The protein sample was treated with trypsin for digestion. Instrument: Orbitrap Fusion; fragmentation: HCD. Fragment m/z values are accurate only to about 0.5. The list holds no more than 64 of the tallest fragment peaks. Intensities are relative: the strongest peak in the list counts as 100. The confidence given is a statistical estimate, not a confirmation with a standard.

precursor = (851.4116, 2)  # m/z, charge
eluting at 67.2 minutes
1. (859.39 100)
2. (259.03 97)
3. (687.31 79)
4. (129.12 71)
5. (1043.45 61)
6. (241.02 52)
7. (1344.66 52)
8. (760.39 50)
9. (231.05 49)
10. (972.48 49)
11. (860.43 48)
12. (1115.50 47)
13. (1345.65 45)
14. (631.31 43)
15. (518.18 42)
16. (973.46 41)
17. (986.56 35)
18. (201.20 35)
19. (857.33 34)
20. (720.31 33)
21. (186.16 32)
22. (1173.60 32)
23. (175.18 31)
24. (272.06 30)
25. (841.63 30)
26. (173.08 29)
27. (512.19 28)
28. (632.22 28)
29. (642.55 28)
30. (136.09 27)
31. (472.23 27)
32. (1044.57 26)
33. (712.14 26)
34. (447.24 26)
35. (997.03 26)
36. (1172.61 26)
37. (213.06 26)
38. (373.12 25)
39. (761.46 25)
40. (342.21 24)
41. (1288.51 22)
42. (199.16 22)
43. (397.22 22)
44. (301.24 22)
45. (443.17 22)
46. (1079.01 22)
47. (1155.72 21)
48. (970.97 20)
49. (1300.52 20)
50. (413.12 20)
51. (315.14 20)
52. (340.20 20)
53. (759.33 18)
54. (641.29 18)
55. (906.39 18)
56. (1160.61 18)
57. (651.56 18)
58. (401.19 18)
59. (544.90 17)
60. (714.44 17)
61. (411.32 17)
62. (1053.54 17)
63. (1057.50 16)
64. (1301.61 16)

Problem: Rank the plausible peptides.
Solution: EEVGDEAIVELAENGK
Probability: 0.99

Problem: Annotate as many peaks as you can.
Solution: 129.12 = y1-H2O; 186.16 = y2-H2O; 231.05 = a2; 241.02 = b2-H2O; 259.03 = b2; 340.20 = b3-H2O; 397.22 = b4-H2O; 447.24 = y4; 512.19 = b5-H2O; 518.18 = y5; 631.31 = y6; 641.29 = b6-H2O; 712.14 = b7-H2O; 760.39 = y7; 761.46 = y7 isotope; 859.39 = y8; 860.43 = y8 isotope; 972.48 = y9; 1043.45 = y10; 1044.57 = y10 isotope; 1172.61 = y11; 1344.66 = y13; 1345.65 = y13 isotope

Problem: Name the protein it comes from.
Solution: Myosin-9 (myh9.L, O93522), residues 48 to 63; the same sequence is also encoded elsewhere (other genes: 4).

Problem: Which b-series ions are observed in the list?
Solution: b2.

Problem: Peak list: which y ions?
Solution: y4, y5, y6, y7, y8, y9, y10, y11 and y13.

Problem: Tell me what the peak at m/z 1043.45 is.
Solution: The peak at m/z 1043.45 is assigned to y10, which represents the last 10 residues (AIVELAENGK), charge 1+.